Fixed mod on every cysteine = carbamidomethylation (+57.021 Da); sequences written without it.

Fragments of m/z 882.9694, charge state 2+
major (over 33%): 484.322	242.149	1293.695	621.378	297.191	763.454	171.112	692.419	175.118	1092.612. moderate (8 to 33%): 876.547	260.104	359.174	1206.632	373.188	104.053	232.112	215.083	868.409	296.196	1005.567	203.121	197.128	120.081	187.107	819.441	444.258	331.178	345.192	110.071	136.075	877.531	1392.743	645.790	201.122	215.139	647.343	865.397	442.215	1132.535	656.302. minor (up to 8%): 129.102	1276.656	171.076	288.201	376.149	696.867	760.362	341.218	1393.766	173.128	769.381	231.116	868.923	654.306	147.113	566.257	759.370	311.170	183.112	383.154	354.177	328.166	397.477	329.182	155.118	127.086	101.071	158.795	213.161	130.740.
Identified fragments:
| m/z | ion |
|---|---|
| 175.118 | y(1)+ +R |
| 288.201 | y(2)+ +I |
| 484.322 | y(4)+ +PV |
| 621.378 | y(5)+ +H |
| 692.419 | y(6)+ +A |
| 763.454 | y(7)+ +A |
| 876.547 | y(8)+ +L |
| 1005.567 | y(9)+ +E |
| 1092.612 | y(10)+ +S |
| 1293.695 | y(12)+ +SN |
| 647.343 | y(12)++ |
| 1392.743 | y(13)+ +V |
| 171.112 | b(2)+ +IG |
| 242.149 | b(3)+ +A |
| 373.188 | b(4)+ +M |
| 760.362 | b(8)+ |
| 1276.656 | y(12)-NH3+ |
| 656.302 | b(7)-NH3+ |
| 345.192 | a(4)+ |
| 187.107 | internal-VS |
| 197.128 | internal-PV |
| 203.121 | internal-MV-CO |
| 231.116 | internal-MV |
| 260.104 | internal-GAM |
| 359.174 | internal-GAMV |
| 104.053 | immonium M |
| 110.071 | immonium H |
Best hit: IGAMVSNSELAAHPVIR (confidence 0.99)
Chemical formula: C76H129N23O23S | Theoretical neutral mass: 1763.9352 Da | Bond coverage: 13 of 16 | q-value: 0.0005 | Order not shown by the fragments: I1-G2, S6-N7, P14-V15

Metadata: The protein sample was treated with trypsin for digestion. Note that the data were acquired on Q Exactive with HCD fragmentation.